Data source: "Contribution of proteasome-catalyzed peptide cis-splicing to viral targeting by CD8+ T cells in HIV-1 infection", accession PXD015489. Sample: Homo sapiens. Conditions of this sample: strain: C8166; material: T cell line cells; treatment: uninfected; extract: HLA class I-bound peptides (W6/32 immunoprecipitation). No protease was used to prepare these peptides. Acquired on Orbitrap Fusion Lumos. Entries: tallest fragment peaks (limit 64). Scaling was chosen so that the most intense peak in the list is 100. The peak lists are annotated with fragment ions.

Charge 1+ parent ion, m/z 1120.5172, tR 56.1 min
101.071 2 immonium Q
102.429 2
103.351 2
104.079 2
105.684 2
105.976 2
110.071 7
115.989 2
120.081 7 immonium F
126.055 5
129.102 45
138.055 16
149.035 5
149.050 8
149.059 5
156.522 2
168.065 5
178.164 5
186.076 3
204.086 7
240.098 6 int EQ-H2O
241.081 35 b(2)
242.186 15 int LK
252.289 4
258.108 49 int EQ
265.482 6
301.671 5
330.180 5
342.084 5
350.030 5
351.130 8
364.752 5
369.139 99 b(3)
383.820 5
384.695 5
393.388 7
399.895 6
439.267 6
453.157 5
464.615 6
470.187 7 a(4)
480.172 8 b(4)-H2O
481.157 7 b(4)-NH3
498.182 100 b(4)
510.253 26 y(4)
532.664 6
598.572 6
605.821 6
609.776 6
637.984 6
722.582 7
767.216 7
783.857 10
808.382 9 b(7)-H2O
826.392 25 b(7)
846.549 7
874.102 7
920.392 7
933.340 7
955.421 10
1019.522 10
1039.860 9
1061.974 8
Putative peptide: (pyro)-QEQELKSEF
Confidence in the match: 99%
Close rivals: none
Formula: C49H73N11O19 | Calculated monoisotopic mass: 1119.5084 Da | Error: +1.3 ppm | Share of listed intensity explained: 55% | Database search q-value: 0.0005 | Order not fixed by the main ion series: Q1-E2, K6-S7, E8-F9